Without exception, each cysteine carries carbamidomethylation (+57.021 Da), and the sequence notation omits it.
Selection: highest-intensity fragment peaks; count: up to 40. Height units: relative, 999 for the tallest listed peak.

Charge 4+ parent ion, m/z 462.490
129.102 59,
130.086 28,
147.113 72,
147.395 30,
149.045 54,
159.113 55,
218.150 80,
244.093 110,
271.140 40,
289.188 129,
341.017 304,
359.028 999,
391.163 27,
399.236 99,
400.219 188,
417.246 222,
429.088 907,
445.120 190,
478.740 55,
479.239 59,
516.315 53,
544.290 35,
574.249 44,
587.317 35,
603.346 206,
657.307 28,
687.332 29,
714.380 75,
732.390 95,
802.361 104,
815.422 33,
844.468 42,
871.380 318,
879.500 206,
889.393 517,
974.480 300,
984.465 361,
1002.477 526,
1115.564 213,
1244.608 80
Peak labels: [(147.113, "y1 +K"), (218.150, "y2 +A"), (289.188, "y3 +A"), (417.246, "y4 +Q"), (516.315, "y5 +V"), (603.346, "y6 +S"), (732.390, "y7 +E"), (574.249, "b6"), (687.332, "b7 +I"), (802.361, "b8 +D"), (889.393, "b9 +S"), (1002.477, "b10 +L"), (1115.564, "b11 +L"), (1244.608, "b12 +E"), (129.102, "y1-H2O"), (130.086, "y1-NH3"), (399.236, "y4-H2O"), (400.219, "y4-NH3"), (714.380, "y7-H2O"), (871.380, "b9-H2O"), (984.465, "b10-H2O"), (974.480, "a10"), (271.140, "int. QAA")]
Sequences that fit:
#1 GAGNHHIDSLLESVQAAK: 0.99
Modifications: none; Formula: C78H127N25O27; Explained intensity: 55%; Measured neutral mass: 1845.931 Da; Order not fixed by the main ion series: G1-H6

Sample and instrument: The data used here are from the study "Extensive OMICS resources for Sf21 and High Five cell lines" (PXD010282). Organisms in this study: Spodoptera frugiperda and Trichoplusia ni. The digestion used trypsin. These are deconvoluted peaks, so an ion of higher charge, the precursor included, can appear at its 1+ m/z.